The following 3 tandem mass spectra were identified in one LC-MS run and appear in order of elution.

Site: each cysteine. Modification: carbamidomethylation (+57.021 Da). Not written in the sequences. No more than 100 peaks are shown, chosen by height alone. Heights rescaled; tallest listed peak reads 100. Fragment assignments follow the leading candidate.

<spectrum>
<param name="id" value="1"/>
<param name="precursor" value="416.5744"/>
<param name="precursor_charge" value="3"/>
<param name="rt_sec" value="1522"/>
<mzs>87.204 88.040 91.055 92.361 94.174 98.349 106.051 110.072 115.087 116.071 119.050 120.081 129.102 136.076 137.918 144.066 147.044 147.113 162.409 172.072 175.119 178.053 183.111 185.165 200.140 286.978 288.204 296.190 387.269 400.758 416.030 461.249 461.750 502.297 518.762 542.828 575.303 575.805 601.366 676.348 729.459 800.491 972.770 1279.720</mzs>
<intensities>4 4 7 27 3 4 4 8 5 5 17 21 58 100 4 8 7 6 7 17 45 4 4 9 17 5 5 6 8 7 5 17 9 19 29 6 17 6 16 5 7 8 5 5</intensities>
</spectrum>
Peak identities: imm D 88.040, imm Y 136.076, y1+ 175.119, y2+ 288.204, y3+ 387.269, y7++ 400.758, y4+ 502.297, y10++ 542.828, y5+ 601.366, y6+ 729.459, y7+ 800.491
Likeliest peptide: YGNIAKVDVIR, 99%

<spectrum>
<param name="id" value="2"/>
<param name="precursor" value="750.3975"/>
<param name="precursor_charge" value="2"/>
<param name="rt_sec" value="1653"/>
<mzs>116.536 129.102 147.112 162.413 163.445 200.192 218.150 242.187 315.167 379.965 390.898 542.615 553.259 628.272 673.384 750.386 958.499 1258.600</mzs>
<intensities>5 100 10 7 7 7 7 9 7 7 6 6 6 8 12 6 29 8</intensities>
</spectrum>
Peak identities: y1-H2O+ 129.102, y1+ 147.112, y2+ 218.150, b2+ 242.187, internal KAD 315.167, y7+ 673.384, y10+ 958.499, y13+ 1258.600
Likeliest peptide: IKADNPGMGIGDIAK, 90%

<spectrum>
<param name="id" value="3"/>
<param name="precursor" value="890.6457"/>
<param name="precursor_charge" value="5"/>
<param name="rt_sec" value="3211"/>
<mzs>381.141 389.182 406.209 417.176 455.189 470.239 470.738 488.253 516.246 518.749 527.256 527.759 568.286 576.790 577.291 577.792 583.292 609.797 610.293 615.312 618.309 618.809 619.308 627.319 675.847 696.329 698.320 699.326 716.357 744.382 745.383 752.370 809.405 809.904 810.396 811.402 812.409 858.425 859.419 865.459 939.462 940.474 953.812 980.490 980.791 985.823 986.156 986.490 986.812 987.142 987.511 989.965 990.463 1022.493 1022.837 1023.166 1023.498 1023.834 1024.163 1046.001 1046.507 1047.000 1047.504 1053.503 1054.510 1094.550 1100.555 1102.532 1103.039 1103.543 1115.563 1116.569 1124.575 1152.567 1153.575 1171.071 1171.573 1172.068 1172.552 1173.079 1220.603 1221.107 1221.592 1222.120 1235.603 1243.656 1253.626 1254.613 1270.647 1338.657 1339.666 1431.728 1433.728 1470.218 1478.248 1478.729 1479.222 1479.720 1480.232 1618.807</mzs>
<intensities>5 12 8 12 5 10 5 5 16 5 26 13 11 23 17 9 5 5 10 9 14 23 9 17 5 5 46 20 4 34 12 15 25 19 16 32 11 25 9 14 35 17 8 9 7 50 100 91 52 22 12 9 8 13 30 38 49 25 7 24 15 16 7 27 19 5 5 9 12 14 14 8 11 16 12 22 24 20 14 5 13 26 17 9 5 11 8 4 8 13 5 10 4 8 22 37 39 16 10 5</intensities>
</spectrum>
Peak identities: b7++ 406.209, internal PGDF 417.176, internal PQND 455.189, b8++ 470.239, b8++ M+1 470.738, internal PGDFV 516.246, b9-NH3++ 518.749, b9++ 527.256, b9++ M+1 527.759, b10-NH3++ 568.286, b10++ 576.790, b10++ M+1 577.291, b10++ M+2 577.792, b5+ 583.292, internal PGDFVV 615.312, b11-H2O++ 618.309, b11-NH3++ 618.809, b11-NH3++ M+1 619.308, b11++ 627.319, internal PQNDLQ 696.329, b6+ 698.320, b6+ M+1 699.326, y12++ 716.357, y6+ 744.382, y6+ M+1 745.383, y13++ 809.405, y13++ M+1 809.904, b7+ 811.402, b7+ M+1 812.409, y7+ 858.425, b8+ 939.462, y25+++ 985.823, y25+++ M+1 986.156, y25+++ M+2 986.490, y17++ 1046.001, y17++ M+1 1046.507, y17++ M+2 1047.000, y17++ M+3 1047.504, b9+ 1053.503, b9+ M+1 1054.510, y18++ 1102.532, y18++ M+1 1103.039, y18++ M+2 1103.543, y9+ 1115.563, y9+ M+1 1116.569, a10+ 1124.575, b10+ 1152.567, b10+ M+1 1153.575, y19++ 1171.071, y19++ M+1 1171.573, y19++ M+2 1172.068, y20++ 1220.603, y20++ M+1 1221.107, b11-H2O+ 1235.603, y10+ 1243.656, b11+ 1253.626, y12+ 1431.728, y25++ 1478.248
Likeliest peptide: SRPQNDLQNVTLQPGDFVVHIINMDWGMKEKNPINNMR, 99%

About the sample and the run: The sample was taken from Salmo salar. Experimental condition: material: skin mucus; time: 7 weeks of feeding. Cleaved with trypsin. Run on Q Exactive, fragmented with HCD.